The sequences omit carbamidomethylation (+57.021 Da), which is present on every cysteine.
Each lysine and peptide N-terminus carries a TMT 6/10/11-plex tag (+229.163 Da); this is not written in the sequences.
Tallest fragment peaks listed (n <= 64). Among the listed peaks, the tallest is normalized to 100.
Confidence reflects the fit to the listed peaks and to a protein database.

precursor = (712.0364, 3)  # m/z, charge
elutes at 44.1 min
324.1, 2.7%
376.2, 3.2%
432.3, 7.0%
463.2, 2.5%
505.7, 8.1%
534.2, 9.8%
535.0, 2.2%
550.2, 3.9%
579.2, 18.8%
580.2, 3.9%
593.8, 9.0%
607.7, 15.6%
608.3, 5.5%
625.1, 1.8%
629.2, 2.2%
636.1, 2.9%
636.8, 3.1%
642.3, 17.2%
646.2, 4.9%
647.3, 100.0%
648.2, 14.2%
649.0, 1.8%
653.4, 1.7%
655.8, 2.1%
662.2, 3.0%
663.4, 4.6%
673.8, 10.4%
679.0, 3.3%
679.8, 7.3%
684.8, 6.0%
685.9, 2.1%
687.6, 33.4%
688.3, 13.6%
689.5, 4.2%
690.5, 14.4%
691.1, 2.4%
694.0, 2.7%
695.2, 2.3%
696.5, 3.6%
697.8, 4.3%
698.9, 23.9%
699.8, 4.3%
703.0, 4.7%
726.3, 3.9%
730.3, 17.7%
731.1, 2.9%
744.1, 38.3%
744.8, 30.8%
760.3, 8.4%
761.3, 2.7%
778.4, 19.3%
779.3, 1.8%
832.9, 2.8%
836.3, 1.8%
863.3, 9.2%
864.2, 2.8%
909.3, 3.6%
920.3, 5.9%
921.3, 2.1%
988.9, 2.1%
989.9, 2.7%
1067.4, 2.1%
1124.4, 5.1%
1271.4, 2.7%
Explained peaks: y1 at 376.2; y2 at 463.2; y3 at 550.2; y4 at 647.3; y4^2 at 324.1; y5 at 760.3; y6 at 920.3; y8 at 1124.4; y9^2 at 636.1; y11^2 at 778.4; y13^2 at 909.3; b3 at 579.2; b4 at 726.3; b5 at 863.3; b5^2 at 432.3; b6^2 at 505.7; b8^2 at 607.7; b9^2 at 687.6; b10^2 at 744.1; y4-18 at 629.2; y7^2 or b7^2 at 534.2; b3+i at 580.2; y4+i at 648.2; y5+i at 761.3; b5+i at 864.2; y6+i at 921.3
Proposed sequence: SFDFHFGFCIPSSK - almost certain, 99%
Elemental formula: C95[13C]8H146N20[15N]2O25S; Theoretical neutral mass: 2133.0759 Da; Protein: Protein unc-119 homolog A (UNC119, Q13432); Protein positions: 174-187; Organism: Homo sapiens; Measured neutral mass: 2133.087 Da

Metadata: Source organism: Homo sapiens. Conditions of this sample: material: cultured cells (cell lysate); medium: RPMI with 10% FBS. The peptides result from digestion with trypsin. Mass spectrometer Orbitrap Fusion Lumos, fragmentation CID. MS2 resolution: low (0.5 m/z tolerance).